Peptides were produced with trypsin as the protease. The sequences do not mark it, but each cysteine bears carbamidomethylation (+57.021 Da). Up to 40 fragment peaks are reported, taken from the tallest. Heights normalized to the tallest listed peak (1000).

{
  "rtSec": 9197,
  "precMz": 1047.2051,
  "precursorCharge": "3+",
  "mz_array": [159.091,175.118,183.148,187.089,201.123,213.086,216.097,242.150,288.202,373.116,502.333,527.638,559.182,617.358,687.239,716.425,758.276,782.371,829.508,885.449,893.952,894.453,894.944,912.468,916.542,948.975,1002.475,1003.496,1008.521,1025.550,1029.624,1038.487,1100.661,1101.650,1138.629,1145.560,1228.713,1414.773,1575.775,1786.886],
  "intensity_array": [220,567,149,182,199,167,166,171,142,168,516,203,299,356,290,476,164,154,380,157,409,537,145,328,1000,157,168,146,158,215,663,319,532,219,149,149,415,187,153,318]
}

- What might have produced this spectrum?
  AIGVNTENLLLSQPDCGEQALSLVDTLIR, probability 0.90

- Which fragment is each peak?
  916.542 y8 | 1029.624 y9 | 175.118 y1 | 894.453 b9-H2O | 1100.661 y10 | 502.333 y4 | 716.425 y6 | 1228.713 y11 | 893.952 y16^2 | 829.508 y7 | 617.358 y5 | 912.468 b9 | 1786.886 y16 | 559.182 int. PDCGE | 687.239 int. PDCGEQ | 1025.550 b10 | 201.123 int. LS | 1414.773 y13 | 242.150 b3 | 373.116 int. PDC | 213.086 int. PD | 216.097 int. NT | 1008.521 b10-NH3 | 948.975 y17-H2O^2 | 885.449 y16-NH3^2 | 782.371 b8-NH3 | 1138.629 b11 | 288.202 y2

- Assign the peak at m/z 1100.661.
  What appears at m/z 1100.661 is y10, namely the last 10 residues (ALSLVDTLIR), charge 1+.

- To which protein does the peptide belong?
  DNA repair protein recA homolog 3, mitochondrial (At2g19490, Q9ZUP2), residues 159 to 187 (shared; other genes: 1).

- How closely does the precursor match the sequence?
  Error in ppm: -9.4 (calculated m/z 1047.2150).